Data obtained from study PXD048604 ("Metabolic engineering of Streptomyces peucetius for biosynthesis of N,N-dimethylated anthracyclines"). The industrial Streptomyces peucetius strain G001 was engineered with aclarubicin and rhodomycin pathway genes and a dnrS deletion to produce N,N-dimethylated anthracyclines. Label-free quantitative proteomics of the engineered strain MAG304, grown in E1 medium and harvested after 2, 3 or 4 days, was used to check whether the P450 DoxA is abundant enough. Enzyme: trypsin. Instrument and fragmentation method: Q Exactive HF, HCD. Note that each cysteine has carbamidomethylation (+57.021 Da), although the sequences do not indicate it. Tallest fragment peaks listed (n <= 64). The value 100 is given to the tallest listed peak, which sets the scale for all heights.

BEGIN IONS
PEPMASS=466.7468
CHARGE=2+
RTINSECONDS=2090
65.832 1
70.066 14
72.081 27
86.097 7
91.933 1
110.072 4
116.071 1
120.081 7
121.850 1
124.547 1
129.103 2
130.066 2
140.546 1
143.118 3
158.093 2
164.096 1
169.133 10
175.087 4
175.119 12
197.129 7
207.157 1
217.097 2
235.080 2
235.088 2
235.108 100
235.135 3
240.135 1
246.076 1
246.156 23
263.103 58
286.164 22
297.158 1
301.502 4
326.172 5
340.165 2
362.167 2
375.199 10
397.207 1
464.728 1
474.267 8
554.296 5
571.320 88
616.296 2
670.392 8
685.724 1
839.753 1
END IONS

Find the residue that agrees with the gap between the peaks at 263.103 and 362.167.
The interval measures 99.064 and matches valine (V), residue mass 99.068.

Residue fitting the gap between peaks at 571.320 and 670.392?
The observed gap, 99.072, agrees with the residue mass of valine (V), 99.068.

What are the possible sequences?
DFVPVEAR
Probability correct: 0.99

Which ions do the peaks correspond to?
a2 at 235.108, y5 at 571.320, b2 at 263.103, imm V at 72.081, y2 at 246.156, y5(2+) at 286.164, imm P at 70.066, y1 at 175.119, int. VP-28 at 169.133, y3 at 375.199, y6 at 670.392, y4 at 474.267, imm F at 120.081, int. VP at 197.129, y5-17 at 554.296, int. PVE at 326.172, y1-17 at 158.093, b3 at 362.167, int. PVEA at 397.207

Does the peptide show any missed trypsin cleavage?
Missed cleavages: none.